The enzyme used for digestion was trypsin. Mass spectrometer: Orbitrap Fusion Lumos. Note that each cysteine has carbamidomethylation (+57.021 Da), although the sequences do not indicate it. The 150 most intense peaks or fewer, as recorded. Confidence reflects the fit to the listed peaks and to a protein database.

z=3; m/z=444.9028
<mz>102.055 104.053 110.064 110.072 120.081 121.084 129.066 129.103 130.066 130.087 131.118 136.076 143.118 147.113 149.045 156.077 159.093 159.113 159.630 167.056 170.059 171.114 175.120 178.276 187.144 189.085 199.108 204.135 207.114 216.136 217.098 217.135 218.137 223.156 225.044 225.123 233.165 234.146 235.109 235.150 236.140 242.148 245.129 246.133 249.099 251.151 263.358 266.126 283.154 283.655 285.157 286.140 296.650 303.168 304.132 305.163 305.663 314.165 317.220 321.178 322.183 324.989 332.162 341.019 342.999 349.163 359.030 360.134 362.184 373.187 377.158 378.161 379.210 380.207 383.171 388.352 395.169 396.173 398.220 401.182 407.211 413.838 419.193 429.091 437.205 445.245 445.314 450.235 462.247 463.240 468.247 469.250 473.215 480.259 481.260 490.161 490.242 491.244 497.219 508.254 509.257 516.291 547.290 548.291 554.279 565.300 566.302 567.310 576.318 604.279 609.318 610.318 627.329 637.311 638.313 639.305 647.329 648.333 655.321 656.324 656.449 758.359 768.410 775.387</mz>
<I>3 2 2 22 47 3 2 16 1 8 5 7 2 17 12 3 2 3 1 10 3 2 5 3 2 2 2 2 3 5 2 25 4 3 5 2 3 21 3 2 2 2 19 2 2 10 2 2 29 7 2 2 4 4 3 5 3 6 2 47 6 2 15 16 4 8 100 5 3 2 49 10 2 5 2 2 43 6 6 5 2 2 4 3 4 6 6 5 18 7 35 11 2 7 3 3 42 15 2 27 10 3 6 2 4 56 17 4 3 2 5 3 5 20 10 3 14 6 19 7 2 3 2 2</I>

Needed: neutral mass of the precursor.
1331.687 Da; that is (m/z − 1.00728) times 3.

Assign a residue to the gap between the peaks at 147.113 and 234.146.
Observed difference: 87.033. Matching residue: serine (S). Residue mass: 87.032.

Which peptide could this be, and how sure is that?
* EQHLFLPFSSK: 99%

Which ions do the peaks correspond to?
| m/z | ion |
|---|---|
| 102.055 | a1 |
| 110.072 | H immonium |
| 120.081 | F immonium |
| 121.084 | F immonium isotope |
| 129.103 | y1-H2O |
| 130.087 | y1-NH3 |
| 147.113 | y1 |
| 189.085 | b3-H2O++ |
| 207.114 | int FS-CO |
| 216.136 | y2-H2O |
| 217.098 | int FS-H2O |
| 217.135 | int PF-CO |
| 218.137 | int PF-CO isotope |
| 223.156 | int HL-CO |
| 234.146 | y2 |
| 235.109 | int FS |
| 235.150 | y2 isotope |
| 245.129 | int PF |
| 246.133 | int PF isotope |
| 251.151 | int HL |
| 266.126 | int QH |
| 283.154 | y5++ |
| 283.655 | y5++ isotope |
| 303.168 | y3-H2O |
| 321.178 | y3 |
| 322.183 | y3 isotope |
| 332.162 | int PFS |
| 377.158 | b3-H2O |
| 378.161 | b3-H2O isotope |
| 379.210 | int QHL |
| 395.169 | b3 |
| 396.173 | b3 isotope |
| 398.220 | int HLF |
| 419.193 | int PFSS |
| 445.245 | int LPFS |
| 450.235 | y4-H2O |
| 468.247 | y4 |
| 469.250 | y4 isotope |
| 480.259 | a4 |
| 481.260 | a4 isotope |
| 490.242 | b4-H2O |
| 491.244 | b4-H2O isotope |
| 508.254 | b4 |
| 509.257 | b4 isotope |
| 547.290 | y5-H2O |
| 548.291 | y5-H2O isotope |
| 565.300 | y5 |
| 566.302 | y5 isotope |
| 567.310 | y5 2nd isotope |
| 627.329 | a5 |
| 637.311 | b5-H2O |
| 638.313 | b5-H2O isotope |
| 655.321 | b5 |
| 656.324 | b5 isotope |
| 768.410 | b6 |